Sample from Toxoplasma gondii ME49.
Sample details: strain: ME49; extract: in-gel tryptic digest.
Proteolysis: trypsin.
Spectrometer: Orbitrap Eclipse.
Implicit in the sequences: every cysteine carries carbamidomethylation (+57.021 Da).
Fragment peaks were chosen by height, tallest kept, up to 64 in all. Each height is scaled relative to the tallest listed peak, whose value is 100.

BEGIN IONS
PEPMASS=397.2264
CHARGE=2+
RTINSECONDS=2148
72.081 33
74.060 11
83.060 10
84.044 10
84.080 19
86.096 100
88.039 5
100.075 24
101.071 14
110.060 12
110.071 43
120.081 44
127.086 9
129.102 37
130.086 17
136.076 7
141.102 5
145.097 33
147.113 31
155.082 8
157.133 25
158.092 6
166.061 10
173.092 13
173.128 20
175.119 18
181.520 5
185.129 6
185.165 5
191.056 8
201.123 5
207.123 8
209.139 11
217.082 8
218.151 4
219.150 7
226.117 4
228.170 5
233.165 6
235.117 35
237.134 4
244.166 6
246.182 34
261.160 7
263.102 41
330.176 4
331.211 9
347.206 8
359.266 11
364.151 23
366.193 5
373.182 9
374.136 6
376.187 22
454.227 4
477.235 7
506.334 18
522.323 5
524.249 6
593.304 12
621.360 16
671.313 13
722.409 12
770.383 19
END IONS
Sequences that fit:
* ATDFLVK, 0.99
Elemental formula: C37H60N8O11
Matched intensity: 51%
Source protein: Transcription factor/nuclear export subunit 2 (TGME49_270930, S8F4P7)
Protein positions: 189-195
Species: Toxoplasma gondii
Explained peaks:
y1+: 147.113
y2+: 246.182
y3+: 359.266
y4+: 506.334
y5+: 621.360
y6+: 722.409
b2+: 173.092
y1-H2O+: 129.102
y1-NH3+: 130.086
y2-H2O+: 228.170
b2-H2O+: 155.082
a2+: 145.097
int TDF: 364.151
int DFL: 376.187
int TDFL: 477.235
Imm-V: 72.081
Imm-T: 74.060
Imm-K-NH3: 84.080
Imm-L/I: 86.096
Imm-D: 88.039
Imm-F: 120.081